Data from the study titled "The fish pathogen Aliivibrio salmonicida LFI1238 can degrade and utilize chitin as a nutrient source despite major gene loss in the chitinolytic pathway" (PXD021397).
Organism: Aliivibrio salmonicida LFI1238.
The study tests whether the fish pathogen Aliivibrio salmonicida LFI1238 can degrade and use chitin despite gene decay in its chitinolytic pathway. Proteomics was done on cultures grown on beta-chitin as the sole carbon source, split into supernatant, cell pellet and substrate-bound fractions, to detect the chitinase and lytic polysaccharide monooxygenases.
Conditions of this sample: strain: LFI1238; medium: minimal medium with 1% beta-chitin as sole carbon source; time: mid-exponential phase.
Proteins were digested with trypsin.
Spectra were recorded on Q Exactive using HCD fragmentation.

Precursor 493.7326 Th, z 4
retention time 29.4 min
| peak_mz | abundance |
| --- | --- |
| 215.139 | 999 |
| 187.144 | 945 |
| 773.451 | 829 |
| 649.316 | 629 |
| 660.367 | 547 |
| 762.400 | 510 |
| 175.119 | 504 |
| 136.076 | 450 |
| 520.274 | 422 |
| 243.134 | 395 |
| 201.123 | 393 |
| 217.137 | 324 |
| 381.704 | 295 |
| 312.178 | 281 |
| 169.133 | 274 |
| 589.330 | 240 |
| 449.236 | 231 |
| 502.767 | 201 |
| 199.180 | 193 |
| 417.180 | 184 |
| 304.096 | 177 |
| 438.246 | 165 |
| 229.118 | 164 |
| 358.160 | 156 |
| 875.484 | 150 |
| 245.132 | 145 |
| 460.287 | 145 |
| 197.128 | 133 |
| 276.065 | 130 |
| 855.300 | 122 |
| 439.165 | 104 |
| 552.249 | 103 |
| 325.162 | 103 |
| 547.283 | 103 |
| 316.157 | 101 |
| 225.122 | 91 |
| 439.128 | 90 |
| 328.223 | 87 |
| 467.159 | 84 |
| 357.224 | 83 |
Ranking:
* IMGDYC[Carbamidomethyl]DIEIIEAHHR [0.99]
Molecular formula: C84H130N24O27S2
Theoretical neutral mass: 1970.8979 Da
Error: +1.7 ppm
From protein: 4-hydroxy-tetrahydrodipicolinate reductase (dapB, B6ENC8)
Residues: 142-157
Neutral mass: 1970.901 Da
Order taken from the database: I1-M2, G3-D4, Y5-D7
Fragment ions: [(215.139, "internal IE-CO"), (649.316, "y5"), (762.400, "y6"), (175.119, "y1"), (136.076, "Imm-Y"), (520.274, "y4"), (243.134, "internal IE"), (201.123, "internal DI-CO"), (217.137, "a2"), (381.704, "y6 2+"), (312.178, "y2"), (449.236, "y3"), (502.767, "y8 2+"), (417.180, "b4"), (304.096, "internal MGD"), (438.246, "y7 2+"), (229.118, "internal DI"), (358.160, "internal DIE"), (875.484, "y7"), (245.132, "b2"), (276.065, "internal C[Carbamidomethyl]D"), (855.300, "b7"), (325.162, "y5 2+"), (316.157, "y5-H2O 2+"), (225.122, "y3 2+"), (439.128, "internal DYC[Carbamidomethyl]"), (467.159, "internal MGDY")]